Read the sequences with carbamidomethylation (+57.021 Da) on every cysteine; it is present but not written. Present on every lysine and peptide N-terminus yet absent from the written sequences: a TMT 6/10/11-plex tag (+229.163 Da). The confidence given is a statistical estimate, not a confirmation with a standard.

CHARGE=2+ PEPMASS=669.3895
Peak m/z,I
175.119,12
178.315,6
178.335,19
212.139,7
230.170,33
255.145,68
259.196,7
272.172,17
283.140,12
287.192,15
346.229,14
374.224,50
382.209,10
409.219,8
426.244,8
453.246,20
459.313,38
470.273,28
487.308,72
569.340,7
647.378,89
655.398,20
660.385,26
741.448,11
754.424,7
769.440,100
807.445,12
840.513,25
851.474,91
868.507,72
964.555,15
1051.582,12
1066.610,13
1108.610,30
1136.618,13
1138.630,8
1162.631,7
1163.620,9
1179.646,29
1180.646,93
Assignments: 175.119 y1, 272.172 y2, 470.273 y4, 569.340 y5, 754.424 y7, 851.474 y8, 426.244 y8 2+, 964.555 y9, 1051.582 y10, 287.192 b1, 374.224 b2, 487.308 b3, 655.398 b5, 769.440 b6, 868.507 b7, 1066.610 b9, 255.145 y2-NH3, 453.246 y4-NH3, 259.196 a1, 346.229 a2, 459.313 a3, 741.448 a6, 840.513 a7, 660.385 p-H2O 2+, 283.140 int PAN, 382.209 int PANV, 230.170 whole tag
Top candidate: GSLPANVPTPR (confidence 0.99)
Mods: only the fixed ones; Calculated monoisotopic mass: 1336.7666 Da; Share of listed intensity explained: 71%; Backbone bonds with an ion: 9 of 10; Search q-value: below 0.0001; Protein's organism: Homo sapiens; Neutral mass: 1336.764 Da; Order not fixed by the main ion series: P8-T9

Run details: This sample is of Homo sapiens origin. Recorded for this sample: material: cultured cells. Digestion enzyme: trypsin. Peptides were fragmented with HCD and the spectra were recorded on Orbitrap Fusion Lumos.